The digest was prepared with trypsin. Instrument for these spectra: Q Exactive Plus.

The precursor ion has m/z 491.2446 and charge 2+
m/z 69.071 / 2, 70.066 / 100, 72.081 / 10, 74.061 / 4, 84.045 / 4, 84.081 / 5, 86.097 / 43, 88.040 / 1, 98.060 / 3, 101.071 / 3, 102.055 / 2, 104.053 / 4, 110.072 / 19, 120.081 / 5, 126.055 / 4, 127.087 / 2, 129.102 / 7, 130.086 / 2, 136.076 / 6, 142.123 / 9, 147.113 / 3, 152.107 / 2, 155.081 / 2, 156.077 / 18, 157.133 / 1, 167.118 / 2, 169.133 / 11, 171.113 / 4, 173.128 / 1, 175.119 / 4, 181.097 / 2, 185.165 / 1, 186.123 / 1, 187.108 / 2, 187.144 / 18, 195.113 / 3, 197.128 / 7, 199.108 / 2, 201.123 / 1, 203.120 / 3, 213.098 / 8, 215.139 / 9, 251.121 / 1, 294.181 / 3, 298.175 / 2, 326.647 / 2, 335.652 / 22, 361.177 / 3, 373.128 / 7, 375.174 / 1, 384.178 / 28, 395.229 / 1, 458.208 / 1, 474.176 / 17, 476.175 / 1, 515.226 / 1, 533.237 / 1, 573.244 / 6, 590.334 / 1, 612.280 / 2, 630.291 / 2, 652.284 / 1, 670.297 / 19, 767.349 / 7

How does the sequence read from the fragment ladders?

Taking the precursor at m/z 491.2446 with its charge of 2+, we get a neutral mass of 980.475 Da.

The y ions, taken from the C-terminus, build up from water plus a proton (19.018):
y1 156.077: +137.059 = H
y2 213.098: +57.021 = G
y3 373.128: +160.030 = C(+57.02)
y4 474.176: +101.048 = T
y5 573.244: +99.068 = V
y6 670.297: +97.053 = P
y7 767.349: +97.052 = P
Intact peptide (MH+) less the final y ion: 214.13 = a mass that would fit L/I + T

So far the sequence reads (214.13 Da)PPVTC[+57.0215]GH, with masses in place of the unread parts.

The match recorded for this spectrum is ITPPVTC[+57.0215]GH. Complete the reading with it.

The gap of 214.13 is IT, calculated 214.132.
Total: 980.475 Da calculated, 980.475 Da from the precursor.

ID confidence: confident, 99%
Matched peaks: imm P (70.066), imm V (72.081), imm T (74.061), imm L/I (86.097), imm H (110.072), y1 (156.077), internal PP-28 (167.118), internal TP-28 (171.113), internal VT-28 (173.128), internal TP-18 (181.097), a2 (187.144), internal PP (195.113), b2-18 (197.128), internal TP (199.108), internal VT (201.123), y2 (213.098), b2 (215.139), b3-18 (294.181), internal PVT (298.175), y6-18^2+ (326.647), y6^2+ (335.652), y3 (373.128), y7-18^2+ (375.174), y7^2+ (384.178), internal TPPV (395.229), internal PVTC[+57.0215] (458.208), y4 (474.176), internal PVTC[+57.0215]G (515.226), y5 (573.244), internal PPVTC[+57.0215]G (612.280), y6-18 (652.284), y6 (670.297), y7 (767.349)